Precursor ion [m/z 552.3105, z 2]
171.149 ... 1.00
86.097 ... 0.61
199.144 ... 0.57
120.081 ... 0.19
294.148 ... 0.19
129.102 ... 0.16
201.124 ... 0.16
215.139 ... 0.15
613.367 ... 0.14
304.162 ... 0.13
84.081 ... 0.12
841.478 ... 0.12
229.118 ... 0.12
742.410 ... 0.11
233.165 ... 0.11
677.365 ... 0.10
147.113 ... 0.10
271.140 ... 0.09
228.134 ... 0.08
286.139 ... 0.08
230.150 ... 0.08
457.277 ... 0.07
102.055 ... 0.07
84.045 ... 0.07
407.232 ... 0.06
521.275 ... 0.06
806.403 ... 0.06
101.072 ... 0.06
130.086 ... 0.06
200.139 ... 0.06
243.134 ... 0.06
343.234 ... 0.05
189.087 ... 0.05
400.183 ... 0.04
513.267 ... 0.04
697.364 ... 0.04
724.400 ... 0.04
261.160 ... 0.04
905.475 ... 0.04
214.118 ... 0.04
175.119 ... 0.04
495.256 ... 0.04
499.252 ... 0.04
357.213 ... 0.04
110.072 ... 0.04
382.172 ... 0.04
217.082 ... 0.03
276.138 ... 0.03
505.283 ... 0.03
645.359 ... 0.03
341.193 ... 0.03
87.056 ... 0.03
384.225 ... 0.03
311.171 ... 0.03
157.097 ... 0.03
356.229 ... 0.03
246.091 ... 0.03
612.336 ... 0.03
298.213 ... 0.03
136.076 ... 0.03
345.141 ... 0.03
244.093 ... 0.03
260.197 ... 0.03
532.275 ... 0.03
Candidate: VVVEGVNIM[Oxidation]K
Certainty: firm
Could also be: n/a
Modifications: oxidation on M9 | Molecular formula: C48H86N12O15S | Monoisotopic mass: 1102.6056 Da | Matched intensity: 75% | Taxon: Staphylococcus aureus
Assignments:
- y1, 147.113
- y2, 294.148
- y3, 407.232
- y4, 521.275
- y6, 677.365
- y7, 806.403
- y8, 905.475
- b2, 199.144
- b3, 298.213
- y1-18, 129.102
- y1-17, 130.086
- y2-64, 230.150
- y2-18, 276.138
- y3-64, 343.234
- y4-64, 457.277
- y6-64, 613.367
- y7-64, 742.410
- y8-64, 841.478
- a2, 171.149
- internal GV, 157.097
- internal NI-28, 200.139
- internal VE-28, 201.124
- internal VN, 214.118
- internal NI, 228.134
- internal VE, 229.118
- internal GVN, 271.140
- internal VEG, 286.139
- internal GVNI, 384.225
- internal EGVN, 400.183
- immonium E-18, 84.045
- immonium K-17, 84.081
- immonium L/I, 86.097
- immonium N, 87.056
- immonium E, 102.055

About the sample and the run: The specimen is from Staphylococcus aureus. Sample details: strain: SA191REV (sequence type 239); material: cells; medium: LB. Protease for the digest: trypsin. Mass spectrometer used: Q Exactive HF.